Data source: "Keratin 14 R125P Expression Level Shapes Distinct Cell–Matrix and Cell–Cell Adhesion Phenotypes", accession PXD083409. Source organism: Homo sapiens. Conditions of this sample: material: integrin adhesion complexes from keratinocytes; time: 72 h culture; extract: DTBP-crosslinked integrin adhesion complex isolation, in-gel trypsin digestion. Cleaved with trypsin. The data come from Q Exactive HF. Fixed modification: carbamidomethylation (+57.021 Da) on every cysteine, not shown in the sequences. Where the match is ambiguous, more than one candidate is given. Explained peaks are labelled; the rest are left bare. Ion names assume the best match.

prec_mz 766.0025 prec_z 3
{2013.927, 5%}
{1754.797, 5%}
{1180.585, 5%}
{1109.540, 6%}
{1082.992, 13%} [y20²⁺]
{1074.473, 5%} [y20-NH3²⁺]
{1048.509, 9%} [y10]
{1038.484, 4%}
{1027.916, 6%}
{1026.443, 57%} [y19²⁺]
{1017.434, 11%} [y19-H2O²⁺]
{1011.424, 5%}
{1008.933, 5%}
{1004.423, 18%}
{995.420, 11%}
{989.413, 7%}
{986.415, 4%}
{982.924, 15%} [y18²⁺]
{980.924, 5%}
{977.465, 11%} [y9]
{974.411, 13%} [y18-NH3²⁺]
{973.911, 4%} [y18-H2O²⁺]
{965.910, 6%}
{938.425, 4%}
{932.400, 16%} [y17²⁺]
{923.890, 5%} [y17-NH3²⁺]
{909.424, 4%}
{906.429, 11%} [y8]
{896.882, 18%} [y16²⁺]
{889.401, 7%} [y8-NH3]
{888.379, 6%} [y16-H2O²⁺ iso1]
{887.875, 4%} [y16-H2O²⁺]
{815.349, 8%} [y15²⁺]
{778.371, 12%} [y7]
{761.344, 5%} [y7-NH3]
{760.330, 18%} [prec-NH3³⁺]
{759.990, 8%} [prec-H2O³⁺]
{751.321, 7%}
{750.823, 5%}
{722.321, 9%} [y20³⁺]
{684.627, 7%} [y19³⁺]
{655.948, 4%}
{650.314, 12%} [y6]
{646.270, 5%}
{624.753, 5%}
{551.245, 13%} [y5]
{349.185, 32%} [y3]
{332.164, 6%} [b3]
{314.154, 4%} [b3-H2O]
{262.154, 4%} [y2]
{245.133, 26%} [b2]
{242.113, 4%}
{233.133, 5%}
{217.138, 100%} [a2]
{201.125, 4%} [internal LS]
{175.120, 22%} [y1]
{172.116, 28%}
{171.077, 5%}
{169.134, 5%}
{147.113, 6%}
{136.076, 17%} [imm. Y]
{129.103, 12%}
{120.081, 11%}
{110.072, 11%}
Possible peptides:
#1 MLSTAYEQSAQAAQQVSDSSR + a calcium ion in place of two protons (+37.947 Da) (site open), probability 0.90
Protein match: Laminin subunit beta-3 (LAMB3, Q13751)
Location: 717-737